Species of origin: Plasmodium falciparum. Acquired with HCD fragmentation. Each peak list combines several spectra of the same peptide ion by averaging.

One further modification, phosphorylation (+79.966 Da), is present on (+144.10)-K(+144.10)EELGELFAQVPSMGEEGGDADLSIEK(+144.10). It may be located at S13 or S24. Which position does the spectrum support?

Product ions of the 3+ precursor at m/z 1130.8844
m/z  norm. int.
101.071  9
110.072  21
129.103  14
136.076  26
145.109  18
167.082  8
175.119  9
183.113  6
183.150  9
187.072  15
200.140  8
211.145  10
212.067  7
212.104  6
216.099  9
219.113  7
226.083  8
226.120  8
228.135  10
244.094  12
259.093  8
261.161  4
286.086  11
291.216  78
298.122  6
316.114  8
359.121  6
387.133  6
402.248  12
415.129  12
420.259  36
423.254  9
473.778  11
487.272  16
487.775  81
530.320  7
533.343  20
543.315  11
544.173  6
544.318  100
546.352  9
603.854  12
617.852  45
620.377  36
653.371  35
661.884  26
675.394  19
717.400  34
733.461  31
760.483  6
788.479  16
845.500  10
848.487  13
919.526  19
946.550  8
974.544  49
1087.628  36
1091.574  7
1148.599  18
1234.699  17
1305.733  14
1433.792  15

The modification is located at S13, i.e. (+144.10)-K(+144.10)EELGELFAQVPS(+79.97)MGEEGGDADLSIEK(+144.10). y4 at 620.377, y5 at 733.461 and y7 at 919.526 will fit S13 but will not fit S24.

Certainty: confident, 99%
Assigned peaks: 101.07 is immonium Q, 145.11 is tag ion, 187.07 is internal-GE, 200.14 is internal-QV-CO, 219.11 is internal-FA, 226.08 is internal-EGG-H2O, 228.14 is internal-QV, 244.09 is internal-EGG, 259.09 is internal-EE, 261.16 is internal-LF, 291.22 is y1, 316.11 is internal-GEE, 359.12 is internal-EGGD, 402.25 is y2-H2O, 420.26 is y2, 423.25 is b5^2+, 487.78 is b6^2+, 533.34 is y3, 544.32 is b7^2+, 546.35 is b2, 617.85 is b8^2+, 620.38 is y4, 653.37 is b9^2+, 675.39 is b3, 717.40 is b10^2+, 733.46 is y5, 760.48 is a4, 788.48 is b4, 845.50 is b5, 848.49 is y6, 919.53 is y7, 946.55 is a6, 974.54 is b6, 1087.63 is b7, 1091.57 is y9, 1148.60 is y10, 1234.70 is b8, 1305.73 is b9, 1433.79 is b10